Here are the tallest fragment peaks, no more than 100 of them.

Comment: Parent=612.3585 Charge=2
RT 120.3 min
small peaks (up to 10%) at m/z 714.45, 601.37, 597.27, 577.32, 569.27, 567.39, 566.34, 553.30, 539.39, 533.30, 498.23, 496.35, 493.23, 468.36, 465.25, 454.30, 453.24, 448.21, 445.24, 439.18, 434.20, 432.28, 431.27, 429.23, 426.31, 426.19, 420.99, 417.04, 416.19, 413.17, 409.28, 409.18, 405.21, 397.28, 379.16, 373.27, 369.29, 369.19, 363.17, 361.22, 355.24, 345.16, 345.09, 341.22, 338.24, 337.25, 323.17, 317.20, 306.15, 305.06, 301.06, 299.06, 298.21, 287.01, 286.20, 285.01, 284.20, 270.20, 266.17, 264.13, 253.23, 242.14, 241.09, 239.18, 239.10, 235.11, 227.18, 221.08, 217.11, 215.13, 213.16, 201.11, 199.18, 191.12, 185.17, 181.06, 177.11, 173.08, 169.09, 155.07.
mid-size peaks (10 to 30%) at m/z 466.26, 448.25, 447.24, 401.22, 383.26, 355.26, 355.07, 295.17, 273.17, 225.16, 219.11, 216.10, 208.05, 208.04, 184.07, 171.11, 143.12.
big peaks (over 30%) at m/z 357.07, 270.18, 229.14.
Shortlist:
1. GLVLIAFSQYL, confident
Mods: none
Formula: C60H94N12O15
Error: +5.1 ppm
Bonds covered: 7 of 10
Peptide ends: one end was not made by the enzyme
Peak labels:
143.12	a2
171.11	b2
270.18	b3
295.17	y2
383.26	b4
405.21	y3-18
468.36	a5
493.23	y4-17
496.35	b5
539.39	a6
567.39	b6
714.45	b7

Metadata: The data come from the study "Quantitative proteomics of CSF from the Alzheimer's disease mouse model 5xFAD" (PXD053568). Sample source (organism): Mus musculus. Recorded for this sample: material: cerebrospinal fluid. Protease: trypsin. Instrument: Q Exactive HF; fragmentation: HCD.